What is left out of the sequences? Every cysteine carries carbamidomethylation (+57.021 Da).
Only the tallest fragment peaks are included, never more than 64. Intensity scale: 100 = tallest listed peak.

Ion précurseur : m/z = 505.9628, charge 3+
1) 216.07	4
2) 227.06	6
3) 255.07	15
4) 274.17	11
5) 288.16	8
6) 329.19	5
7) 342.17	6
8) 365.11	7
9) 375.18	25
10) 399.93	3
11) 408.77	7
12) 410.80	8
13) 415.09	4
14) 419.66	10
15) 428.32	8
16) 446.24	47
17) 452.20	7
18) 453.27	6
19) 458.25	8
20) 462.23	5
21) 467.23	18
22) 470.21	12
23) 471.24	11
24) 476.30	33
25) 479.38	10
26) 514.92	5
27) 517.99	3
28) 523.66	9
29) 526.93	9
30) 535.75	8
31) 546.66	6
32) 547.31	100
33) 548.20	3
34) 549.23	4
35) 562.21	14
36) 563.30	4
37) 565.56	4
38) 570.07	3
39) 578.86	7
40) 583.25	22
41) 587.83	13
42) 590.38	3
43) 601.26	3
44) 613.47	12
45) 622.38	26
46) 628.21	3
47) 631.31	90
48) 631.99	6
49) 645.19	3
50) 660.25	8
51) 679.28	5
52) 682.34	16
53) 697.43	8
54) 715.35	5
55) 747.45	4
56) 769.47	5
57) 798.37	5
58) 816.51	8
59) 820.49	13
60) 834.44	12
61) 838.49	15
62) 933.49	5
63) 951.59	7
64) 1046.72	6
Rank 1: [Formyl]-LISQIVSSITASLR
Match confidence: 70%
Not ruled out: LIS[Formyl]QIVSSITASLR [5%]
The site of the modification is ambiguous.
Fragment ions, assuming the first: 227.06: a2, 255.07: b2, 274.17: y5++, 288.16: y2, 342.17: b3, 375.18: y3, 419.66: b8-H2O++, 446.24: y4, 452.20: b4-H2O, 467.23: y9++, 470.21: b4, 476.30: b9-H2O++, 523.66: y10++, 526.93: b10-H2O++, 535.75: b10++, 547.31: y5, 548.20: y5 iso1, 562.21: b11-H2O++, 583.25: b5, 587.83: y11++, 622.38: y12-H2O++, 631.31: y12++, 660.25: y6, 682.34: b6, 747.45: y7, 769.47: b7, 834.44: y8, 838.49: b8-H2O, 933.49: y9, 1046.72: y10

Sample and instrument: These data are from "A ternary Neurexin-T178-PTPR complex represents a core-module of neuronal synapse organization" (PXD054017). The study covers Mus musculus and Rattus norvegicus. Sample conditions: material: brain membrane fraction; treatment: affinity purification with anti-GBRG2; method: Orbitrap Elite, CID top10. Digest: trypsin. Fragment masses are of low resolution, good to about 0.5 m/z.